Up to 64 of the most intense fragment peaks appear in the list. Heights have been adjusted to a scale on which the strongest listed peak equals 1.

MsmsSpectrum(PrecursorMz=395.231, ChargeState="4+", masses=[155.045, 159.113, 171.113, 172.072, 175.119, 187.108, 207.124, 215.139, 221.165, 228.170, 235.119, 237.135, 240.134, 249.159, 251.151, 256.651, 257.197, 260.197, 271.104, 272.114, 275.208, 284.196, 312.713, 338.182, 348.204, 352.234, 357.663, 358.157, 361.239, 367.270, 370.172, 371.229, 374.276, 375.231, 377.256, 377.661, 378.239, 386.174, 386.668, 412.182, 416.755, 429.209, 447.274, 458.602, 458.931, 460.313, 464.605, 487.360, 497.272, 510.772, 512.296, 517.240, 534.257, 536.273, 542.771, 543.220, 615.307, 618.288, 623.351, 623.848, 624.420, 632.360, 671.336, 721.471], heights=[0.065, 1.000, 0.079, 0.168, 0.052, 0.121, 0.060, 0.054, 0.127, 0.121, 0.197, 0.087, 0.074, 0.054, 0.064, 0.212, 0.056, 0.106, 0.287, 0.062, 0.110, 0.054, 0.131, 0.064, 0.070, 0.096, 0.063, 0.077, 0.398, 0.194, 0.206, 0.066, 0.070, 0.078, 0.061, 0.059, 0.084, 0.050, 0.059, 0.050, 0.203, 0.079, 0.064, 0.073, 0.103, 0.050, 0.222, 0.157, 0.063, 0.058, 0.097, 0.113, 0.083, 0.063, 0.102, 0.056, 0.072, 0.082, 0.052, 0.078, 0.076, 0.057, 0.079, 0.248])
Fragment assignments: 275.208 -> y2; 374.276 -> y3; 487.360 -> y4; 624.420 -> y5; 312.713 -> y5^2; 721.471 -> y6; 361.239 -> y6^2; 632.360 -> y11^2; 464.605 -> y12^3; 187.108 -> b2; 615.307 -> b6; 257.197 -> y2-H2O; 416.755 -> y7-H2O^2; 623.351 -> y11-H2O^2; 623.848 -> y11-NH3^2; 159.113 -> a2; 171.113 -> internal GL; 172.072 -> internal NG; 207.124 -> internal PH-CO; 228.170 -> internal VK; 235.119 -> internal PH; 251.151 -> internal HL; 348.204 -> internal PHL; 429.209 -> internal KENG; 447.274 -> internal PHLV
Matches:
1. SVKENGLEPHLVKK (confident)
Elemental formula: C70H120N20O21 | Theoretical neutral mass: 1576.8937 Da | Intensity explained: 53% | Bond coverage: 8 of 13 | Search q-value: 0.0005 | From protein: Serine-protein kinase ATM (ATM, Q13315) | Protein positions: 1179-1192

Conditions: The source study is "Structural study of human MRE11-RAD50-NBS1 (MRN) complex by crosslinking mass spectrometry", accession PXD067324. This one is from Homo sapiens. Experimental condition: material: purified recombinant MRN complex with ATM and DNA; strain: Expi293F (expression host); treatment: BS3 crosslinking with 80 bp dsDNA, ATP and ATM; extract: in-gel trypsin digest. Digestion was done with trypsin. The measurements were made on Orbitrap Exploris 480. Fragment peaks have been charge-reduced to 1+ wherever their charge could be determined.